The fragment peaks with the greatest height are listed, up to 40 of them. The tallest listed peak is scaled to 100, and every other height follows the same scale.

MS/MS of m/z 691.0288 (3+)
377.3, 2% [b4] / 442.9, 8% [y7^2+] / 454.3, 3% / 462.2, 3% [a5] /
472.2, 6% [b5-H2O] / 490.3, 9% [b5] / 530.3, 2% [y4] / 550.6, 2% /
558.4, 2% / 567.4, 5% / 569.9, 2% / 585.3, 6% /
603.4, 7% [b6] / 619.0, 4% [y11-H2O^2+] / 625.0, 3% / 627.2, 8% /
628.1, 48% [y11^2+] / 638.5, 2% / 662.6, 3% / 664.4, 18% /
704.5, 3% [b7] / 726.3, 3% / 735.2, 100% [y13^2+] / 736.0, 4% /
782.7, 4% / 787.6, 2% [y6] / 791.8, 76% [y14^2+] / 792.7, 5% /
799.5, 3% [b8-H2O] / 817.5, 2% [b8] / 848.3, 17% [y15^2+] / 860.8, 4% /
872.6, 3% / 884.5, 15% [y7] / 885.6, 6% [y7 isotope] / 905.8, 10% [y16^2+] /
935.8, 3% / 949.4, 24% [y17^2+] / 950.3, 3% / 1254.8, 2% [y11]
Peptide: SSSDLITLPATTPPC(cam)PTK(cam)K [0.65]; or SSSDLITLPATTPPC(cam)PTKK(cam) [0.05]
Localization is not certain.
Precursor neutral mass: 2070.065 Da

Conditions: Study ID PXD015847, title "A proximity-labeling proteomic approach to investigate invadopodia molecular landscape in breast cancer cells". This one is from Homo sapiens. Sample conditions: strain: MDA-MB-231; material: cells; extract: avidin pulldown of biotinylated proteins. The digestion used trypsin. Which instrument? LTQ Orbitrap Velos. Expect fragment mass errors of up to 0.5 m/z.